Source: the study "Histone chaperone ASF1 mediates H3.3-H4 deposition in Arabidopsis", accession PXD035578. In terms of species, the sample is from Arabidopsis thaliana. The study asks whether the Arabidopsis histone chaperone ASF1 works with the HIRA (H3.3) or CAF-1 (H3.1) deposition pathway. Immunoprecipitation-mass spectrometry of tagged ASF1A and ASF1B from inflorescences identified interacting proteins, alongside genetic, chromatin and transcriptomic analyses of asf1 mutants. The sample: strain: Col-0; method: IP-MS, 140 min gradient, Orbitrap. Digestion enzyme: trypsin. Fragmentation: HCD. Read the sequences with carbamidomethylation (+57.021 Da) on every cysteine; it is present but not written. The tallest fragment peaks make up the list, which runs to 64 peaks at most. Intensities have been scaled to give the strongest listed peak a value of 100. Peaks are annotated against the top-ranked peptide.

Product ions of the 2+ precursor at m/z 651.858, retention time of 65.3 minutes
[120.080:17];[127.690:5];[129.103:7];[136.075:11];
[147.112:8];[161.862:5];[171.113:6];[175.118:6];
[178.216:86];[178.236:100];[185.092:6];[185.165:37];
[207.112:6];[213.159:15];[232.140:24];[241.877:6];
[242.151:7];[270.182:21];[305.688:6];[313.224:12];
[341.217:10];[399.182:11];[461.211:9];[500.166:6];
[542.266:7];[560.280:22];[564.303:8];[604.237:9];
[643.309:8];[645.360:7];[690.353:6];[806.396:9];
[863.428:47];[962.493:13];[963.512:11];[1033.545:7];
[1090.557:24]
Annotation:
* 129.103 = y1-H2O
* 147.112 = y1
* 185.165 = a2
* 213.159 = b2
* 242.151 = internal LGA
* 270.182 = b3
* 313.224 = a4
* 341.217 = b4
* 806.396 = y7
* 863.428 = y8
* 962.493 = y9
* 1033.545 = y10
* 1090.557 = y11
Peptide candidates:
1. VLGAVGGESCLIK 0.99
Calculated monoisotopic mass: 1301.7013 Da; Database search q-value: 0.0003; Neutral mass: 1301.701 Da; Residues the ladder does not order: V1-L2, G7-I12